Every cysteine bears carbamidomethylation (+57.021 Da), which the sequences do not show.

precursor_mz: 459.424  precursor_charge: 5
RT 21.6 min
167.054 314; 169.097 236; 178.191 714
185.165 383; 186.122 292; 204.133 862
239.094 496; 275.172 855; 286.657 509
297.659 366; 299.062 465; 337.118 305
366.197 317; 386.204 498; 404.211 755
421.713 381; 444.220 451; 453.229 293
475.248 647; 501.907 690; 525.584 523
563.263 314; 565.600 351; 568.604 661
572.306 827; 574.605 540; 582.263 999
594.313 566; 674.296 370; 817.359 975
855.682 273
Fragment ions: 204.133 [y(2) +GK], 275.172 [y(3) +A], 404.211 [y(4) +E], 475.248 [y(5) +A], 572.306 [y(6) +P], 286.657 [y(6)++], 453.229 [b(8)++], 574.605 [b(16)+++], 186.122 [y(2)-H2O], 386.204 [y(4)-H2O], 563.263 [b(5)-H2O], 444.220 [b(8)-H2O++], 169.097 [internal PA]
Peptide call: EGKHEPVQPSAHHSAEPAEAGK
Conf.: probable
Modified residues: none; Formula: C97H149N31O34; Bond coverage: 6 of 21; Species: Homo sapiens; Measured neutral mass: 2292.084 Da

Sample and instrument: Species of origin: Homo sapiens. Sample details: material: retinal pigment epithelium, organelle-enriched fraction; clinical group: early AMD (Minnesota Grading System stage 2). Enzyme used for proteolysis: trypsin. MS instrument: Orbitrap Fusion Lumos.